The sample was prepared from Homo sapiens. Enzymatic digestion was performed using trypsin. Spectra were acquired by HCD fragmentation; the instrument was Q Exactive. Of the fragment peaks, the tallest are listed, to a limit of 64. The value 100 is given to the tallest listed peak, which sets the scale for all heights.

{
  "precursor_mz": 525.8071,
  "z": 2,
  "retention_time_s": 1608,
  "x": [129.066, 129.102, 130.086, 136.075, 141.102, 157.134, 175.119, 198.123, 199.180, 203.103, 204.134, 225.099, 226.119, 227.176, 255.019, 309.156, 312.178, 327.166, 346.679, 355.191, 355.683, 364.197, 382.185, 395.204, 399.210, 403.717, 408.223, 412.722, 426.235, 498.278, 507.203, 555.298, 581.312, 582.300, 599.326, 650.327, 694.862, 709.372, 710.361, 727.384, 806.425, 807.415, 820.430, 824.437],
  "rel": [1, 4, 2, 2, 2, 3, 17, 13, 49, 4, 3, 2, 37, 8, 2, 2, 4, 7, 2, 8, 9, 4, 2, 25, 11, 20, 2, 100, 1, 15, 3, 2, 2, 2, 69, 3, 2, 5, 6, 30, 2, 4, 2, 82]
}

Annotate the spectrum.
m/z 175.119: y1 +R
m/z 312.178: y2 +H
m/z 399.210: y3 +S
m/z 498.278: y4 +V
m/z 599.326: y5 +T
m/z 727.384: y6 +Q
m/z 364.197: y6(2+)
m/z 824.437: y7 +P
m/z 412.722: y7(2+)
m/z 227.176: b2 +LI
m/z 382.185: y3-17
m/z 581.312: y5-18
m/z 582.300: y5-17
m/z 709.372: y6-18
m/z 710.361: y6-17
m/z 355.191: y6-18(2+)
m/z 355.683: y6-17(2+)
m/z 806.425: y7-18
m/z 807.415: y7-17
m/z 403.717: y7-18(2+)
m/z 199.180: a2
m/z 198.123: internal PQ-28
m/z 225.099: internal SH
m/z 226.119: internal PQ
m/z 309.156: internal PQT-18
m/z 327.166: internal PQT
m/z 426.235: internal PQTV
m/z 650.327: internal PQTVSH

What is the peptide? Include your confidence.
LIPQTVSHR
Estimated confidence: 0.99

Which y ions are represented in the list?
y1, y2, y3, y4, y5, y6 and y7.

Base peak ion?
The ion y7(2+) accounts for m/z 412.722: the last 7 residues (PQTVSHR), charge 2+.